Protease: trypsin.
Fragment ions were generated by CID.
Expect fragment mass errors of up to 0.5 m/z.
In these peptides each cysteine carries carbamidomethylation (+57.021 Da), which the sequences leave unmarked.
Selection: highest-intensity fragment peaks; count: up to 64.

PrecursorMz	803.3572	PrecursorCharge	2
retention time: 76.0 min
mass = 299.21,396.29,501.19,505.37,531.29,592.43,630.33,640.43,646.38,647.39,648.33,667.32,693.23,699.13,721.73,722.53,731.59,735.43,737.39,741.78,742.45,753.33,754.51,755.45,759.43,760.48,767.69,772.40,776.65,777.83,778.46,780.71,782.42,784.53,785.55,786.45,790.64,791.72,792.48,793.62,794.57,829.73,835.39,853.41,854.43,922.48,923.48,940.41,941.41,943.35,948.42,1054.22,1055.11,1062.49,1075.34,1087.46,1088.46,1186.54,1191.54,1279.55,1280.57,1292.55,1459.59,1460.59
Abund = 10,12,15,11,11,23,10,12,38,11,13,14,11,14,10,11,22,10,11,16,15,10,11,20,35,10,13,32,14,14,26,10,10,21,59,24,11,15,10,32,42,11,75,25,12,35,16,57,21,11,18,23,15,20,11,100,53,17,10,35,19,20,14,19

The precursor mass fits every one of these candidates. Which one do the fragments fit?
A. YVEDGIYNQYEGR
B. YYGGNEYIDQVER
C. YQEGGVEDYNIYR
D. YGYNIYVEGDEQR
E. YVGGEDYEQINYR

Candidate B, YYGGNEYIDQVER.

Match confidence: good
Labelled peaks:
299.21 → a2
531.29 → y4
640.43 → y11(2+)
646.38 → y5
647.39 → y5 isotope
667.32 → b6-NH3
742.45 → y6-NH3
759.43 → y6
760.48 → y6 isotope
794.57 → prec-H2O(2+)
922.48 → y7
923.48 → y7 isotope
943.35 → b8-NH3
1075.34 → b9
1186.54 → b10-NH3
1279.55 → y11
1280.57 → y11 isotope